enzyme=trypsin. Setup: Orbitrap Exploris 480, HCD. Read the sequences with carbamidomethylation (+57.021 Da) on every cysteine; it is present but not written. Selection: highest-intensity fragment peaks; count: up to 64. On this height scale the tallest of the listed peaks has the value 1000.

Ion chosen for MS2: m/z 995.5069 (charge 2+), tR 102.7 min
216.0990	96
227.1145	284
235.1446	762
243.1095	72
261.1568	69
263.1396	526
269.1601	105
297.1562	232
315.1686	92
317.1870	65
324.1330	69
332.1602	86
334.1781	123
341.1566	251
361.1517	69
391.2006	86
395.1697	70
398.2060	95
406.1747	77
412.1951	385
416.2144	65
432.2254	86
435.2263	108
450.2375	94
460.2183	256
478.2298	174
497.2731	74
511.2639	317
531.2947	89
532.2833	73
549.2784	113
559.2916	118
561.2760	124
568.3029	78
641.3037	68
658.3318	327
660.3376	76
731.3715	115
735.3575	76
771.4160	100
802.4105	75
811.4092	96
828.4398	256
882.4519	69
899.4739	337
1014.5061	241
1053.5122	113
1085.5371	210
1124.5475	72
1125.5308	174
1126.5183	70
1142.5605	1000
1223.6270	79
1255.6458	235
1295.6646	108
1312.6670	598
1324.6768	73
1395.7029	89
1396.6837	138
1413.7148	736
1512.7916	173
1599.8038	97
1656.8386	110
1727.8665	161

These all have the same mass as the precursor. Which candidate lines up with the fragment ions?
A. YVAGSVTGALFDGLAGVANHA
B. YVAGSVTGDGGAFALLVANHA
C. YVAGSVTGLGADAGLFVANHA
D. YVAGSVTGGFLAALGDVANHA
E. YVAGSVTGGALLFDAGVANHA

YVAGSVTGLGADAGLFVANHA, labeled C.

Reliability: confident
Peak identities:
1142.5605  y12
235.1446  a2
1413.7148  y15
1312.6670  y14
263.1396  b2
412.1951  y4
899.4739  y9
658.3318  y6
511.2639  y5
227.1145  y2
828.4398  y8
460.2183  b5-H2O
341.1566  y3
1014.5061  y10
1255.6458  y13
1085.5371  y11
478.2298  b5
1125.5308  y12-NH3
1512.7916  y16
1727.8665  y19
1396.6837  y15-NH3
334.1781  b3
559.2916  b6-H2O
1656.8386  y18
771.4160  y7
1599.8038  y17
811.4092  y8-NH3
216.0990  internal-AGS
450.2375  a5
315.1686  internal-VAGS
1395.7029  y15-H2O
432.2254  internal-FVAN
391.2006  b4
660.3376  b7-H2O
1124.5475  y12-H2O
395.1697  y4-NH3
324.1330  y3-NH3
882.4519  y9-NH3
641.3037  y6-NH3